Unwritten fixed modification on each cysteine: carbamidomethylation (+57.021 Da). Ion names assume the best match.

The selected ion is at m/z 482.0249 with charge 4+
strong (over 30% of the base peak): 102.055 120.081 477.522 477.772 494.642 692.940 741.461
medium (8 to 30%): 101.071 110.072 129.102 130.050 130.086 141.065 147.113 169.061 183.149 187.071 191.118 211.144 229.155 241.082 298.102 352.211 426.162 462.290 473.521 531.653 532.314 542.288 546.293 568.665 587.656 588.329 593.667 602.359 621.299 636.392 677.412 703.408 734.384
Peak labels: y1 147.113, y5 602.359, y6 703.408, y6++ 352.211, y11++ 636.392, y12++ 692.940, y12+++ 462.290, y13++ 741.461, y13+++ 494.642, b16+++ 593.667, y1-H2O 129.102, y1-NH3 130.086, b2-NH3 169.061, b3-NH3 298.102, b4-H2O 426.162, b10-H2O++ 546.293, a1 101.071, p-H2O++++ 477.522, p-NH3++++ 477.772, int. PL-CO 183.149, int. GE 187.071, int. PL 211.144, imm(E) 102.055
Sequences that fit:
- QGEEPLVRLSLTERLGK [0.90]
Modified residues: none
Molecular formula: C83H145N25O27
Monoisotopic mass: 1924.0742 Da
Intensity explained: 71%
Backbone bonds with an ion: 6 of 16
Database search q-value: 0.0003
From protein: Zinc finger CCCH domain-containing protein 11A (ZC3H11A, O75152)
Residues: 270-286
Neutral mass: 1924.070 Da
Order not shown by the fragments: Q1-E4, V7-L11, E13-G16

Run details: The analysed material came from Homo sapiens. Sample conditions: material: brain; extract: sarkosyl-insoluble fraction; method: label-free LC-MS/MS, Q Exactive Plus. The protease here was trypsin. Fragmentation technique: HCD.